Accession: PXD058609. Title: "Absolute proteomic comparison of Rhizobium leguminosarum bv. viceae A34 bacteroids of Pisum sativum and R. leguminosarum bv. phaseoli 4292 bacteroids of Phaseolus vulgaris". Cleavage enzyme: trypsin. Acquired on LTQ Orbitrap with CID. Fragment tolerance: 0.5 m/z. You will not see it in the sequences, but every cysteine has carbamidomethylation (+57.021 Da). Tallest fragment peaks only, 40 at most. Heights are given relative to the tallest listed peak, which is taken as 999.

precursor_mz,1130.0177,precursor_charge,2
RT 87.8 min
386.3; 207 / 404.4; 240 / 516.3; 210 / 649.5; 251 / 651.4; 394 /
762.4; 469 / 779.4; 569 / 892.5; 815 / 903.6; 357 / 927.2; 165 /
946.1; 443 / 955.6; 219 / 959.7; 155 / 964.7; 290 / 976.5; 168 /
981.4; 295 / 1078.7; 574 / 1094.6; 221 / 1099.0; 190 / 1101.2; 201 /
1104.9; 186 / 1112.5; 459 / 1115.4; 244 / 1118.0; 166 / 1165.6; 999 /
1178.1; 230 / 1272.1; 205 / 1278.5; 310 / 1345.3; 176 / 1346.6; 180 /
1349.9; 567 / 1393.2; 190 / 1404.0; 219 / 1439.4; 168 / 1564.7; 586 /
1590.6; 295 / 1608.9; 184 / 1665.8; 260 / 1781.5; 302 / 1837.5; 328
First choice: FAIFDTGNDLSWLQCSPCK
Confidence: 0.99
Modified residues: only the fixed ones | Elemental formula: C100H147N25O31S2 | Explained intensity: 55% | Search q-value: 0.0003 | From protein: Peptidase A1 domain-containing protein (PHAVU_005G045800g, V7BT32) | Protein's organism: Phaseolus vulgaris | Measured neutral mass: 2258.021 Da | Stretches of unproven order: F1-I3, F4-D5, G7-D9, C15-S16, P17-K19
Labelled peaks: 404.4 y3+, 651.4 y5+, 779.4 y6+, 892.5 y7+, 1078.7 y8+, 1165.6 y9+, 1278.5 y10+, 1564.7 y13+, 1665.8 y14+, 964.7 y16++, 981.4 b9+, 1094.6 b10+, 1608.9 b14+, 386.3 y3-H2O+, 762.4 y6-NH3+, 955.6 y16-H2O++, 1590.6 b14-H2O+